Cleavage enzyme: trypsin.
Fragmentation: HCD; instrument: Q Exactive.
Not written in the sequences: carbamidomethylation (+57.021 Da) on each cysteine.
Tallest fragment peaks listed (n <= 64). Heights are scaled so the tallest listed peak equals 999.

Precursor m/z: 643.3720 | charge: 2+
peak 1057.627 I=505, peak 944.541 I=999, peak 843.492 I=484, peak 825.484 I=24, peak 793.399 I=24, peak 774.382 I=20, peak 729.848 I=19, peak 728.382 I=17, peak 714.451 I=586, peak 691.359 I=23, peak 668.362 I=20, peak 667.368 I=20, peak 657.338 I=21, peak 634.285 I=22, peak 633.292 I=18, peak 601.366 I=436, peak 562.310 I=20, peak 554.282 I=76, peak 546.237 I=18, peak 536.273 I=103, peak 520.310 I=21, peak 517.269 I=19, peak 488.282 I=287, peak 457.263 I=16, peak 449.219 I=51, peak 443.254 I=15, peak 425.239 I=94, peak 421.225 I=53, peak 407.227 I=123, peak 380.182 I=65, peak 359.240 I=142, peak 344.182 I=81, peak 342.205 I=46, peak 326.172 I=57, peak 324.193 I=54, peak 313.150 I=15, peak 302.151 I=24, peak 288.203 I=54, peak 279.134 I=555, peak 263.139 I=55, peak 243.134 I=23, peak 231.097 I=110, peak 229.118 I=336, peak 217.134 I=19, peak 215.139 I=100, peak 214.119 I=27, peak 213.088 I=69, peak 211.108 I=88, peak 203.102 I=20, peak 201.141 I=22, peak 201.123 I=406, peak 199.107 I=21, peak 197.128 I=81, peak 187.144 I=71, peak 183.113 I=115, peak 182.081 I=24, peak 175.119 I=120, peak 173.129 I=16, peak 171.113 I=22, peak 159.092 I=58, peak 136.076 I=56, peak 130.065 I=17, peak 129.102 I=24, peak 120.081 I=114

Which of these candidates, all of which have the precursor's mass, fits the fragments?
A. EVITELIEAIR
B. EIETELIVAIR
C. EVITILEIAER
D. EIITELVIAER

Answer: A (EVITELIEAIR). Matching the b and y ions to the spectrum gives 12 for A, 4 for B, 8 for C and 4 for D.

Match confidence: 0.99
Fragment assignments:
mz,ion
175.12,y1
187.14,int. IT-CO
197.13,int. IT-H2O
201.12,a2
203.10,int. TE-CO
211.11,b2-H2O
213.09,int. TE-H2O
215.14,int. IT
229.12,b2
231.10,int. TE
243.13,int. EL
288.20,y2
324.19,b3-H2O
326.17,int. ITE-H2O
342.21,b3
344.18,int. ITE
359.24,y3
425.24,b4-H2O
443.25,b4
457.26,int. ITEL
488.28,y4
520.31,y9-H2O++
554.28,b5-H2O
601.37,y5
667.37,b6-H2O
714.45,y6
825.48,y7-H2O
843.49,y7
944.54,y8
1057.63,y9